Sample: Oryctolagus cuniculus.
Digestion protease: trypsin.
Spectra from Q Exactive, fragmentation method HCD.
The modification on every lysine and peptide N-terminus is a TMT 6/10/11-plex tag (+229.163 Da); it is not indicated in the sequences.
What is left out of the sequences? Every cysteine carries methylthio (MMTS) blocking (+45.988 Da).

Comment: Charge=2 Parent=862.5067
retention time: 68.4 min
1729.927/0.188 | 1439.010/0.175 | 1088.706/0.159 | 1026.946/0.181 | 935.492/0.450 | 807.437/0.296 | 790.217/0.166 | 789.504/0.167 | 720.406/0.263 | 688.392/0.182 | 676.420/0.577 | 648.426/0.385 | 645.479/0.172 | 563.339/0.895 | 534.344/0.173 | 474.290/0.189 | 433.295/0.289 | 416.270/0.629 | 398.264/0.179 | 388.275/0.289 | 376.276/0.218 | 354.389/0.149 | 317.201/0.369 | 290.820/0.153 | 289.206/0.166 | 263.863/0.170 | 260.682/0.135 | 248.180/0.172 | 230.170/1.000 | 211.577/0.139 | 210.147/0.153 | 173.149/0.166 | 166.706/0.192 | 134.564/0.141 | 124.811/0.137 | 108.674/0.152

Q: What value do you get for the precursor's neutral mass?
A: Result 1722.999 Da; calc: (m/z − 1.00728) × 2.

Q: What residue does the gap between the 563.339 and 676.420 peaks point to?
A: Measured gap 113.081 versus residue mass 113.084: a match to leucine or isoleucine (L/I).

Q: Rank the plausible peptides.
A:
- SVFILGASGETGK - 99%

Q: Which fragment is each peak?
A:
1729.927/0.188 [?] | 1439.010/0.175 [?] | 1088.706/0.159 [?] | 1026.946/0.181 [?] | 935.492/0.450 [y8] | 807.437/0.296 [y6] | 790.217/0.166 [?] | 789.504/0.167 [b5] | 720.406/0.263 [y5] | 688.392/0.182 [?] | 676.420/0.577 [b4] | 648.426/0.385 [a4] | 645.479/0.172 [?] | 563.339/0.895 [b3] | 534.344/0.173 [y3] | 474.290/0.189 [?] | 433.295/0.289 [y2] | 416.270/0.629 [b2] | 398.264/0.179 [?] | 388.275/0.289 [a2] | 376.276/0.218 [y1] | 354.389/0.149 [?] | 317.201/0.369 [b1] | 290.820/0.153 [?] | 289.206/0.166 [a1] | 263.863/0.170 [?] | 260.682/0.135 [?] | 248.180/0.172 [?] | 230.170/1.000 [tag ion] | 211.577/0.139 [?] | 210.147/0.153 [?] | 173.149/0.166 [?] | 166.706/0.192 [?] | 134.564/0.141 [?] | 124.811/0.137 [?] | 108.674/0.152 [?]

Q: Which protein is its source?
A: Protein HTATIP2 (HTATIP2, G1SDZ5), residues 57 to 69.

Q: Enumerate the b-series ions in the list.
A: b1, b2, b3, b4 and b5.

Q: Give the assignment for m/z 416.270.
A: m/z 416.270 is b2: the first 2 residues (SV), charge 1+.